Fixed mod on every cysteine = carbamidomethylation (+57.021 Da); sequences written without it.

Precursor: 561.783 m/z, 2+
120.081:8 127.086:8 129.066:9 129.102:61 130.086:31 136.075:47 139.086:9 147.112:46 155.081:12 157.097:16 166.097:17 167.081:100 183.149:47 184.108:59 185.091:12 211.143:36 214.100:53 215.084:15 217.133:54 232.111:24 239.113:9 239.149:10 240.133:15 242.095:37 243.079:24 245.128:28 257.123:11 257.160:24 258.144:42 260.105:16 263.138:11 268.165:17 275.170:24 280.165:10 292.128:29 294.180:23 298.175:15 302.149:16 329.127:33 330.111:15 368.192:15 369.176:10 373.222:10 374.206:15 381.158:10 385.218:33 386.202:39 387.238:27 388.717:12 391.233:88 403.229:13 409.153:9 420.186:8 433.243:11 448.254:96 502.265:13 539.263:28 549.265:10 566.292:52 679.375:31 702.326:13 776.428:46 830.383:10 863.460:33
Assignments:
147.11  y1
275.17  y2
403.23  y3
566.29  y4
679.38  y5
776.43  y6
388.72  y6 2+
863.46  y7
260.11  b2
129.10  y1-H2O
130.09  y1-NH3
257.16  y2-H2O
258.14  y2-NH3
385.22  y3-H2O
386.20  y3-NH3
549.27  y4-NH3
242.10  b2-H2O
243.08  b2-NH3
329.13  b3-H2O
330.11  b3-NH3
539.26  b5-H2O
702.33  b6-H2O
830.38  b7-H2O
232.11  a2
280.17  internal SPL-H2O
298.18  internal SPL
374.21  internal PLY
420.19  internal YQQ
502.27  internal PLYQ
136.08  imm Y
Match: QMSPLYQQK
Estimated probability: 99%
Monoisotopic mass: 1121.5539 Da
Bonds covered: 7 of 8
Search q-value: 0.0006
Observed mass: 1121.551 Da

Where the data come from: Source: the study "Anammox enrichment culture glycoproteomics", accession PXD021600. Species in the dataset: Candidatus Kuenenia stuttgartensis and Candidatus Brocadia sapporoensis. Recorded for this sample: material: enrichment culture biomass. Digested with trypsin. Note that the data were acquired on Q Exactive with HCD fragmentation.